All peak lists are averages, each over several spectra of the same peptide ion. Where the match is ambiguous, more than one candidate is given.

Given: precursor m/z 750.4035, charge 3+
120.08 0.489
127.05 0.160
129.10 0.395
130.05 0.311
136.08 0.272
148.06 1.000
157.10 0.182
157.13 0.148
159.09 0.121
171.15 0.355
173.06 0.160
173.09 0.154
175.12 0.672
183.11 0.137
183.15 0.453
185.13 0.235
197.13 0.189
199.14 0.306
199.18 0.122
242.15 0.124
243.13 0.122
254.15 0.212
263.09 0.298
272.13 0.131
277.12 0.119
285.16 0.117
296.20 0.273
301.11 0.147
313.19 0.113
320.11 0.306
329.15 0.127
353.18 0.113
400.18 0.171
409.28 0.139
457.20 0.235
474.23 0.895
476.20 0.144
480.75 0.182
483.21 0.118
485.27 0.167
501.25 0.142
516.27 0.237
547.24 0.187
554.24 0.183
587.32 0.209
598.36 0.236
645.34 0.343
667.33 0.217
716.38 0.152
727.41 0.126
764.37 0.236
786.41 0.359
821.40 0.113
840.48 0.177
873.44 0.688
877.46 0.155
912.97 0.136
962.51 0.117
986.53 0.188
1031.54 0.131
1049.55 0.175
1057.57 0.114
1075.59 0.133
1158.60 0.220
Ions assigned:
175.12: y1 +R
474.23: y4 +PSD
587.32: y5 +L
786.41: y8 +AAG
873.44: y9 +S
986.53: y10 +L
1057.57: y11 +A
1158.60: y12 +T
199.14: b2 +VV
296.20: b3 +P
409.28: b4 +L
962.51: b10
457.20: y4-NH3
285.16: y5-H2O^2
171.15: a2
242.15: int(AGL)
313.19: int(AAGL)
483.21: int(PGPC(+57.02)A)
554.24: int(PGPC(+57.02)AA)
Best match: VVPLPGPC(+57.02)AAI(+15.99)TALSAAGLPSDR (0.99)
Mods: carbamidomethylation on C8 and oxidation on I11
Chemical formula: C98H165N27O31S
Cleavages seen: 12 of 22
From protein: Ribosomal RNA small subunit methyltransferase I (rsmI, P67087)
Stretches of unproven order: P5-A10, A16-G18, P20-D22

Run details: Derived from Escherichia coli. Fragment ions were generated by HCD.